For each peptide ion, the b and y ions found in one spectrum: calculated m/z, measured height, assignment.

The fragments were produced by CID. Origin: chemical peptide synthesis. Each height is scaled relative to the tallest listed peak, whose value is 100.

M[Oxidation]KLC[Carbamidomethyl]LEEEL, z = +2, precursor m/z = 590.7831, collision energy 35
261.14 / 5 = y2
276.14 / 7 = b2
389.22 / 9 = b3
390.19 / 7 = y3
396.19 / 2 = b6++
460.71 / 10 = b7++
517.27 / 1 = y8++
519.23 / 9 = y4
525.24 / 100 = b8++
549.25 / 12 = b4
632.31 / 6 = y5
662.34 / 20 = b5
791.38 / 25 = b6
792.34 / 13 = y6
905.43 / 7 = y7
920.42 / 25 = b7
1049.46 / 9 = b8

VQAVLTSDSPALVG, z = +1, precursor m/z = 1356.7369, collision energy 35
745.37 / 2 = y8
814.43 / 4 = b8
846.42 / 3 = y9
901.46 / 11 = b9
959.50 / 3 = y10
1058.57 / 1 = y11
1069.55 / 8 = b11
1129.61 / 1 = y12
1182.64 / 35 = b12
1281.70 / 100 = b13

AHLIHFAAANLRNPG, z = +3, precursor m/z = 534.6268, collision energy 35
173.09 / 11 = y2
209.10 / 17 = b2
278.66 / 1 = y5++
287.14 / 13 = y3
322.19 / 11 = b3
335.69 / 4 = y6++
360.20 / 32 = b6++
371.20 / 5 = y7++
395.72 / 57 = b7++
406.72 / 3 = y8++
431.24 / 79 = b8++
435.27 / 4 = b4
442.24 / 3 = y9++
443.24 / 30 = y4
466.76 / 43 = b9++
515.78 / 14 = y10++
523.78 / 32 = b10++
556.32 / 22 = y5
572.33 / 26 = b5
580.32 / 29 = b11++
584.30 / 10 = y11++
640.85 / 16 = y12++
658.37 / 16 = b12++
670.36 / 51 = y6
697.39 / 59 = y13++
715.39 / 100 = b13++
719.40 / 5 = b6
741.40 / 29 = y7
790.44 / 5 = b7
812.44 / 37 = y8
861.47 / 7 = b8
883.47 / 13 = y9
932.51 / 5 = b9
1030.54 / 3 = y10

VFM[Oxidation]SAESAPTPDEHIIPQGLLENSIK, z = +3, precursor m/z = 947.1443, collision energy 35
394.18 / 2 = b3
461.27 / 2 = y4
481.21 / 1 = b4
549.81 / 6 = y10++
552.25 / 4 = b5
606.35 / 2 = y11++
662.90 / 2 = y12++
681.29 / 4 = b6
703.40 / 3 = y6
731.42 / 1 = y13++
768.32 / 4 = b7
795.95 / 2 = y14++
814.87 / 2 = b15++
816.48 / 4 = y7
839.36 / 16 = b8
853.46 / 4 = y15++
871.41 / 15 = b16++
873.50 / 6 = y8
901.99 / 13 = y16++
919.94 / 7 = b17++
936.41 / 2 = b9
983.96 / 1 = b18++
1001.56 / 100 = y9
1036.55 / 25 = y19++
1037.46 / 13 = b10
1080.07 / 37 = y20++
1098.62 / 19 = y10
1125.56 / 2 = b21++
1134.51 / 1 = b11
1144.59 / 38 = y21++
1180.11 / 2 = y22++
1190.08 / 2 = b22++
1211.70 / 2 = y11
1223.63 / 19 = y23++
1249.54 / 1 = b12
1290.62 / 1 = b24++
1297.14 / 8 = y24++
1347.16 / 1 = b25++
1741.81 / 2 = b16

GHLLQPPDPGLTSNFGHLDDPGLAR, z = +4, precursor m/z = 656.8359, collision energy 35
308.17 / 2 = b3
323.69 / 2 = b6++
372.19 / 1 = y7++
421.26 / 4 = b4
429.73 / 4 = b8++
437.89 / 1 = y12+++
478.25 / 3 = b9++
497.26 / 1 = y9++
500.58 / 3 = y14+++
506.76 / 4 = b10++
513.31 / 10 = y5
538.27 / 1 = y15+++
549.31 / 38 = b5
563.31 / 19 = b11++
589.63 / 85 = y17+++
613.83 / 8 = b12++
628.34 / 3 = y6
646.37 / 2 = b6
692.68 / 100 = y20+++
699.84 / 7 = y13++
704.68 / 2 = b20+++
750.37 / 28 = y14++
806.91 / 4 = y15++
835.42 / 5 = y16++
858.45 / 18 = b8
883.94 / 32 = y17++
884.94 / 8 = b17++
941.46 / 5 = y18++
989.98 / 5 = y19++
1038.51 / 2 = y20++

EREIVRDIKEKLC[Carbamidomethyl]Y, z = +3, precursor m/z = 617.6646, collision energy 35
286.15 / 4 = b2
342.11 / 40 = y2
392.23 / 24 = b6++
415.19 / 8 = b3
449.74 / 40 = b7++
455.20 / 16 = y3
477.26 / 12 = y7++
506.28 / 16 = b8++
528.28 / 48 = b4
570.33 / 32 = b9++
583.29 / 16 = y4
627.35 / 12 = b5
634.85 / 28 = b10++
698.90 / 92 = b11++
712.33 / 12 = y5
718.90 / 16 = y11++
755.44 / 100 = b12++
783.45 / 24 = b6
835.46 / 12 = b13++
840.43 / 8 = y6
898.47 / 8 = b7
953.51 / 16 = y7
1068.54 / 4 = y8

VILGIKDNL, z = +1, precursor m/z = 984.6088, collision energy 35
383.27 / 9 = b4
489.27 / 17 = y4
496.35 / 8 = b5
602.35 / 4 = y5
624.44 / 6 = b6
659.37 / 14 = y6
739.47 / 19 = b7
772.46 / 25 = y7
853.51 / 100 = b8
885.54 / 2 = y8

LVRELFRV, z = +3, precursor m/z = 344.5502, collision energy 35
185.13 / 17 = b3++
211.13 / 2 = y3++
213.16 / 8 = b2
249.66 / 2 = b4++
267.67 / 1 = y4++
274.19 / 3 = y2
306.20 / 8 = b5++
410.25 / 100 = y6++
421.26 / 24 = y3
457.78 / 4 = b7++
459.78 / 77 = y7++
498.30 / 4 = b4
534.34 / 2 = y4

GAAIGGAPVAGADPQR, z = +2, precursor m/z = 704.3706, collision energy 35
313.19 / 4 = b4
370.21 / 3 = b5
400.23 / 17 = y3
427.23 / 2 = b6
455.74 / 2 = y9++
498.27 / 23 = b7
515.26 / 8 = y4
548.28 / 2 = y12++
586.29 / 2 = y5
604.82 / 14 = y13++
640.34 / 6 = y14++
643.32 / 13 = y6
675.86 / 1 = y15++
694.39 / 7 = b9
714.35 / 13 = y7
765.43 / 9 = b10
822.45 / 2 = b11
893.48 / 7 = b12
910.47 / 100 = y9
981.51 / 5 = y10
1008.51 / 14 = b13
1038.53 / 16 = y11
1095.55 / 34 = y12
1233.62 / 2 = b15